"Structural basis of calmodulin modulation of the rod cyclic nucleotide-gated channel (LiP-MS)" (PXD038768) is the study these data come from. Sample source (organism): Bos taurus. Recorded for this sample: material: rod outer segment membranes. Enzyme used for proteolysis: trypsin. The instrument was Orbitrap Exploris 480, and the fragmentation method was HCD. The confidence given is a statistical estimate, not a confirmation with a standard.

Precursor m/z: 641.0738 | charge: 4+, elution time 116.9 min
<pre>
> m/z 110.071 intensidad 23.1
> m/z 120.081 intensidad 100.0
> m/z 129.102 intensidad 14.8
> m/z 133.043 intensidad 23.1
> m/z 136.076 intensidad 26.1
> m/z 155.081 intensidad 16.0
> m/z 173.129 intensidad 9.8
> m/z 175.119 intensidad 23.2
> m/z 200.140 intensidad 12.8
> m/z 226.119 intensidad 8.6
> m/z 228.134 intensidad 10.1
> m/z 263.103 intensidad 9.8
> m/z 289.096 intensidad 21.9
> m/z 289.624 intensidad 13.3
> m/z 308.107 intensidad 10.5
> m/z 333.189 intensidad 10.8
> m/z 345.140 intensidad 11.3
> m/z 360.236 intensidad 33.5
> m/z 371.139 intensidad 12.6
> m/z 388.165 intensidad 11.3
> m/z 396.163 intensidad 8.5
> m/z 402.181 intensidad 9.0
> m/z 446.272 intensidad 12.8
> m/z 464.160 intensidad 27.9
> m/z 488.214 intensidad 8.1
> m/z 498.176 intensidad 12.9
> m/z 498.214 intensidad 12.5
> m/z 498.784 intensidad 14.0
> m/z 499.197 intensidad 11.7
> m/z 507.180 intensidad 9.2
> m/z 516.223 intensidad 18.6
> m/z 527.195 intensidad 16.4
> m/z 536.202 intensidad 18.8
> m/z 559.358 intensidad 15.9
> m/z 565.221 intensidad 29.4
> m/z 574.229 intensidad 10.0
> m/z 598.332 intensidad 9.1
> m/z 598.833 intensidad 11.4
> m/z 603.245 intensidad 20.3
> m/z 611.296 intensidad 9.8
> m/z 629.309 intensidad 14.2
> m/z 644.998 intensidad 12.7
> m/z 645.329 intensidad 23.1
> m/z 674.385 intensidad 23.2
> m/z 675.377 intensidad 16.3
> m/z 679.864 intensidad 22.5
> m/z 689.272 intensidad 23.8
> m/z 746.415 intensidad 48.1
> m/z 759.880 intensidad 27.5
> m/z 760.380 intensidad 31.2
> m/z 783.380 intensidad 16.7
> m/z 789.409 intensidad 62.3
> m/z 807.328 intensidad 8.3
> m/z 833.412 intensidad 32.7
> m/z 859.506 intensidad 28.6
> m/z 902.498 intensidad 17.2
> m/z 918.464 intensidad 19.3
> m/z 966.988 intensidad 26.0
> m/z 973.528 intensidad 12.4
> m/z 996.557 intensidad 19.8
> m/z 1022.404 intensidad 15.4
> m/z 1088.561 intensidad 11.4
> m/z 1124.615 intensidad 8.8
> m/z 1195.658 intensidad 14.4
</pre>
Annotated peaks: 110.071 Imm-H | 120.081 Imm-F | 133.043 Imm-C(cam) | 136.076 Imm-Y | 155.081 internal PG | 175.119 y1 | 200.140 a2 | 228.134 b2 | 289.096 internal C[+57.0215]Q | 308.107 internal FC[+57.0215] | 360.236 y3 | 371.139 b3-NH3 | 388.165 b3 | 402.181 internal C[+57.0215]QL | 498.214 b4-H2O | 498.784 y9(2+) | 499.197 b4-NH3 | 516.223 b4 | 598.332 y11(2+) | 598.833 y11(2+)+i | 611.296 b5-H2O | 629.309 b5 | 644.998 y17(3+) | 645.329 y17(3+)+i | 675.377 y6 | 679.864 y12(2+) | 746.415 y7 | 759.880 y13(2+) | 760.380 y13(2+)+i | 783.380 b7 | 833.412 y14(2+) | 859.506 y8 | 918.464 y16(2+) | 966.988 y17(2+) | 996.557 y9 | 1124.615 y10 | 1195.658 y11
Ranking:
#1 QVC[+57.0215]QLPGLFC[+57.0215]YAQHIASIDGKR - 0.99
Modifications: carbamidomethylation on C3 and carbamidomethylation on C10
Mass error: -0.7 ppm
Bond coverage: 17 of 21
Protein match: Mitochondrial carrier homolog 2 (MTCH2, Q9N285)
Taxon: Bos taurus